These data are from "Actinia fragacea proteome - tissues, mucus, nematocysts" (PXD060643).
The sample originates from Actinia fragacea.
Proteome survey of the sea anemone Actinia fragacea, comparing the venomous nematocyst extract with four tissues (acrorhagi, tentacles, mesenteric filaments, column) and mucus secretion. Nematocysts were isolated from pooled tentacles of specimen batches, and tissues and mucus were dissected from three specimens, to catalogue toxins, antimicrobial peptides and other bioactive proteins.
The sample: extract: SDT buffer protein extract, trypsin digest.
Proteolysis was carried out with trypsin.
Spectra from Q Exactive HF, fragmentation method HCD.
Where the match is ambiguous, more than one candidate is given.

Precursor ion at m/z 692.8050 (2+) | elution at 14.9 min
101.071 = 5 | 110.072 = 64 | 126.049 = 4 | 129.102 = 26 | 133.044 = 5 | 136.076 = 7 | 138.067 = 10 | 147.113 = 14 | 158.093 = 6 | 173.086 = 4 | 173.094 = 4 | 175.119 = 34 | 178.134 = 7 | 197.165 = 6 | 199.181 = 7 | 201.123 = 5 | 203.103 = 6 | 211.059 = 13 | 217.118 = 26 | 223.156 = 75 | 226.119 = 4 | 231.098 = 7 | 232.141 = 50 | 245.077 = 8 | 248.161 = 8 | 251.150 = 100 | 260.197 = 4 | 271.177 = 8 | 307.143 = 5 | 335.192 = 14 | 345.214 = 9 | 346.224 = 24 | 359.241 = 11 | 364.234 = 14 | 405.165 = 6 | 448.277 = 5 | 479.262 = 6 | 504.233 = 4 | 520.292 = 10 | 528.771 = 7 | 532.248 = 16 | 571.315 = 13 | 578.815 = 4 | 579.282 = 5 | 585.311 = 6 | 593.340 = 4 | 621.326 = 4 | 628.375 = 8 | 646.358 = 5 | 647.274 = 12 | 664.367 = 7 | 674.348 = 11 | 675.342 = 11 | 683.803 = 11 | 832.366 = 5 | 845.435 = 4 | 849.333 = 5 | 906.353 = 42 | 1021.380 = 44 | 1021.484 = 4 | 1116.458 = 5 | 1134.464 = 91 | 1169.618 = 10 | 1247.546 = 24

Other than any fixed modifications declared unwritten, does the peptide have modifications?
The answer is no.

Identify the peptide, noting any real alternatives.
HLIDGSDDNADGR, probability 90%

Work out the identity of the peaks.
Imm-H 110.072, y1-NH3 158.093, y1 175.119, a2 223.156, y2 232.141, b2 251.150, b3-H2O 346.224, b3 364.234, b4 479.262, y5 532.248, y6 647.274, precursor-H2O²⁺ 683.803, y8 849.333, y9 906.353, y10 1021.380, y11-H2O 1116.458, y11 1134.464, y12 1247.546

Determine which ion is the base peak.
m/z 251.150 is due to b2, that is, the first 2 residues (HL), charge 1+.

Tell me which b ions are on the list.
b2, b3 and b4.

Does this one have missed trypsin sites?
The peptide contains none.

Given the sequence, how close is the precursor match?
With a calculated m/z of 692.8080, the error comes to -4.4 ppm.